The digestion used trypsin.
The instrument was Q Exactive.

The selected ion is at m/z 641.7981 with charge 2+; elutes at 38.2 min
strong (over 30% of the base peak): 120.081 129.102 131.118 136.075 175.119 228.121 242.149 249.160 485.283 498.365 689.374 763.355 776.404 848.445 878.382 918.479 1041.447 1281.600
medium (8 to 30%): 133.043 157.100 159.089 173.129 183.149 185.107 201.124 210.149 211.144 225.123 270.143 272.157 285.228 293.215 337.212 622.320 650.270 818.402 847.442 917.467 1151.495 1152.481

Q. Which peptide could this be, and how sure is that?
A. IQYDLC[+57.0215]WER (near certain)

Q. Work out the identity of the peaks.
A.
1041.45: y7
175.12: y1
136.08: imm. Y
763.36: y5
242.15: b2
878.38: y6
133.04: imm. C(cam)
159.09: imm. W
650.27: y4
225.12: b2-NH3
1151.50: y8-H2O
1152.48: y8-NH3

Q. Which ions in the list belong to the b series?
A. b2.